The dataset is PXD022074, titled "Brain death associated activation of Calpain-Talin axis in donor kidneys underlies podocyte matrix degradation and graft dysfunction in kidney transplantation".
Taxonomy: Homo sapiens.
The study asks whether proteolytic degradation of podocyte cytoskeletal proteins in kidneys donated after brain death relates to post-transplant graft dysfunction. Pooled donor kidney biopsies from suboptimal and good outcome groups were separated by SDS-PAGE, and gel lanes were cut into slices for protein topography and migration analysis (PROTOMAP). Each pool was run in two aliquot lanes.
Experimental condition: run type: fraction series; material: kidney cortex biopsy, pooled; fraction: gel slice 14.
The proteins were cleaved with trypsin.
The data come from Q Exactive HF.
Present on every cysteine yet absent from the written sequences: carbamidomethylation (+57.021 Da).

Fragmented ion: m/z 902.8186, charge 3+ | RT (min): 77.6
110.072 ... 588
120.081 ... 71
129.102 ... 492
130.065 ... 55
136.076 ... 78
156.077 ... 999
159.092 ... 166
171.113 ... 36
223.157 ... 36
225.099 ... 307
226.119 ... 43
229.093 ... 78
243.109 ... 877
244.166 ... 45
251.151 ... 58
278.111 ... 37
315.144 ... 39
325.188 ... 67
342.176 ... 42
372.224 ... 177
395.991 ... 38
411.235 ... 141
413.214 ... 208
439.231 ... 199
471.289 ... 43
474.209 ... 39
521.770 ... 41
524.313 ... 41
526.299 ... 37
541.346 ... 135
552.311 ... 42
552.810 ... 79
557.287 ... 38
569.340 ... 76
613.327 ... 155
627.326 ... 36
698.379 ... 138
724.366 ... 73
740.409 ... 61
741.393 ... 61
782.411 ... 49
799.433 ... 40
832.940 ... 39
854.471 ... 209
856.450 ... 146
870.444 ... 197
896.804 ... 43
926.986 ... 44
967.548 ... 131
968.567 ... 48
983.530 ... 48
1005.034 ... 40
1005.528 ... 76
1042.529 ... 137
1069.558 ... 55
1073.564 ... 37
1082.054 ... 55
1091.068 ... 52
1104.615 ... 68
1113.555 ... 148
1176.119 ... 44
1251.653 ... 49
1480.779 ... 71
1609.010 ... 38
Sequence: KVNNIETGWALGATFHLLQSLGISH
Certainty: 99%
Modifications: none; Molecular formula: C123H192N34O35; Intensity explained: 80%; Bond coverage: 17 of 24; Source protein: Nucleoside diphosphate phosphatase ENTPD5 (ENTPD5, O75356); Location: 404-428; Organism: Homo sapiens
Peak annotations: 156.077 -> y1; 243.109 -> y2; 413.214 -> y4; 526.299 -> y5; 613.327 -> y6; 741.393 -> y7; 854.471 -> y8; 967.548 -> y9; 1104.615 -> y10; 552.810 -> y10 2+; 1480.779 -> y14; 1005.034 -> y19 2+; 1069.558 -> y20 2+; 569.340 -> b5; 698.379 -> b6; 799.433 -> b7; 856.450 -> b8; 1042.529 -> b9; 521.770 -> b9 2+; 1113.555 -> b10; 557.287 -> b10 2+; 870.444 -> b16 2+; 926.986 -> b17 2+; 983.530 -> b18 2+; 1091.068 -> b20 2+; 1176.119 -> b22 2+; 225.099 -> y2-H2O; 724.366 -> y7-NH3; 325.188 -> b3-NH3; 439.231 -> b4-NH3; 552.311 -> b5-NH3; 782.411 -> b7-NH3; 1082.054 -> b20-H2O 2+; 541.346 -> a5; 896.804 -> prec-H2O 3+; 171.113 -> LG internal; 223.157 -> HL-CO internal; 229.093 -> NN internal; 251.151 -> HL internal; 315.144 -> GWA internal; 342.176 -> NNI internal; 110.072 -> immonium H; 120.081 -> immonium F; 159.092 -> immonium W; 1005.528 -> y19 2+ isotope